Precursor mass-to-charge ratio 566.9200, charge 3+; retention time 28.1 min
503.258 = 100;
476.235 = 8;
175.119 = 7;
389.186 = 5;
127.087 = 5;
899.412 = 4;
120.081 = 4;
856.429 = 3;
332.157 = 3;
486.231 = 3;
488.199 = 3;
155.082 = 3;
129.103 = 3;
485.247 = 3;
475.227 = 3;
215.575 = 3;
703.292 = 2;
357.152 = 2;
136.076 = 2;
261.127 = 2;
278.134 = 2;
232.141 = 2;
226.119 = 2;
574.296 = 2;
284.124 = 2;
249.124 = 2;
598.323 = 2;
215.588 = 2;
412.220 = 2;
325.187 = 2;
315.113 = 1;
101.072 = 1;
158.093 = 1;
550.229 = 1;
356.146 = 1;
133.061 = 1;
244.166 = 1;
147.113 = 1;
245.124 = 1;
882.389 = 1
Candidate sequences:
  M(+15.99)LQPC(+57.02)GPPADKPEEN: 0.90
PTMs: oxidation on M1 and carbamidomethylation on C5
Formula: C70H111N19O26S2
Mass error: -0.4 ppm
Bond coverage: 6 of 14
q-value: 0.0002
Protein match: Splicing factor 3B subunit 5 (SF3B5, Q9BWJ5)
Neutral mass: 1697.738 Da
Peaks accounted for: 101.072 (imm. Q); 133.061 (y1); 261.127 (b2); 325.187 (b3-CH4SO); 389.186 (b3); 488.199 (y4); 703.292 (b6); 882.389 (y8-NH3); 899.412 (y8)

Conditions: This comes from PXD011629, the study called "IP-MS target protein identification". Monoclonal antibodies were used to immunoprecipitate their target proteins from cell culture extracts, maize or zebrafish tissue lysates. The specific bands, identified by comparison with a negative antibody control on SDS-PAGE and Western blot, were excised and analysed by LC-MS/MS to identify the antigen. Sample details: material: SDS-PAGE gel band of immunoprecipitate; treatment: immunoprecipitation with monoclonal antibody; extract: antibody pull-down, in-gel digest. Protein digestion was performed with trypsin. Fragmentation was done with HCD.